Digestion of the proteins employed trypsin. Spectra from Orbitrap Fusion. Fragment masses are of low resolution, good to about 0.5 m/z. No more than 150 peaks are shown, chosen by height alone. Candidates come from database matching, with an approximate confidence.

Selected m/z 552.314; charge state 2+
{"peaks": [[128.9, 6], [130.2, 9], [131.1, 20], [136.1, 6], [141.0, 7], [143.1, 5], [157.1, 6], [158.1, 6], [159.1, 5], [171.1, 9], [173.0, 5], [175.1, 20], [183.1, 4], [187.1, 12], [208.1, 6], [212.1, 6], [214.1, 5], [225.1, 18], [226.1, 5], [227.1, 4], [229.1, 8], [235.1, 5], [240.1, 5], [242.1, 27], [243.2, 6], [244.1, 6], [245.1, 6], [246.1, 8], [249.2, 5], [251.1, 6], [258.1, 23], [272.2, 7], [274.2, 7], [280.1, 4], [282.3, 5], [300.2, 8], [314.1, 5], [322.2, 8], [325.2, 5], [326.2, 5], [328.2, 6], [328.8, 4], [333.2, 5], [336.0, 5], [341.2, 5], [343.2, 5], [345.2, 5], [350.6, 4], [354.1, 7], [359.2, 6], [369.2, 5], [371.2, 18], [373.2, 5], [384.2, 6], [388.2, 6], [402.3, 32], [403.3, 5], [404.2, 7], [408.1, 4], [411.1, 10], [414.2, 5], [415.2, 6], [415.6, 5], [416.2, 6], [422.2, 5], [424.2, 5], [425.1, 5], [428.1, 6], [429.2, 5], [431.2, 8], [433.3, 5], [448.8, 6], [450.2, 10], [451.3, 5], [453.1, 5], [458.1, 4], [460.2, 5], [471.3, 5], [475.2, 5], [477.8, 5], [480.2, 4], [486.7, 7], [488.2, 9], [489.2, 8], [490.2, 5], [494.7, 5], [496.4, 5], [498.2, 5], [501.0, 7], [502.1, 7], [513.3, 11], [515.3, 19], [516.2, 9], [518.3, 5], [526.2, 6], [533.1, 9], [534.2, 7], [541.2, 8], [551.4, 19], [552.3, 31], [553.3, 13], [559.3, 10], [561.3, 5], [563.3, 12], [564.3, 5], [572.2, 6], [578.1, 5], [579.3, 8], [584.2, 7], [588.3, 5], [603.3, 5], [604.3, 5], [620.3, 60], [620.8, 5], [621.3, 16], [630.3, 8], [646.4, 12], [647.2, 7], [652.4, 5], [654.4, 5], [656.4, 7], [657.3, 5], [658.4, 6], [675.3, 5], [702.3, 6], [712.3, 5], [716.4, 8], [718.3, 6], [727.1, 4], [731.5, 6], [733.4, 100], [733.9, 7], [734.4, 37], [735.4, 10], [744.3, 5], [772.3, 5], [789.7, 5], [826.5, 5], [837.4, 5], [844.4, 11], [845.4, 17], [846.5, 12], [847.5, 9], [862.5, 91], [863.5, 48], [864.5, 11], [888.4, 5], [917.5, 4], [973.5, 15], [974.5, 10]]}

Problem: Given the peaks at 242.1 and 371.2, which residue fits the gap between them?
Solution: Subtraction gives 129.1, which matches the residue mass of glutamate (E) (129.0).

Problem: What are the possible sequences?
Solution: LQELGLQFR (secure, 99%)

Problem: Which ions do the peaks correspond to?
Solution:
* 157.1 = y1-H2O
* 175.1 = y1
* 214.1 = a2
* 225.1 = b2-NH3
* 242.1 = b2
* 322.2 = y2
* 343.2 = a3
* 354.1 = b3-NH3
* 371.2 = b3
* 450.2 = y3
* 513.3 = a5
* 563.3 = y4
* 564.3 = y4 iso1
* 620.3 = y5
* 654.4 = b6
* 716.4 = y6-NH3
* 733.4 = y6
* 844.4 = y7-H2O
* 845.4 = y7-NH3
* 846.5 = y7-NH3 iso1
* 862.5 = y7
* 863.5 = y7 iso1
* 973.5 = y8-NH3
* 974.5 = y8-NH3 iso1

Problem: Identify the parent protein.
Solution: OmpA-like domain-containing protein (Tery_2738, Q111A2), residues 234 to 242.

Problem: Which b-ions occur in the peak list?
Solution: b2, b3 and b6.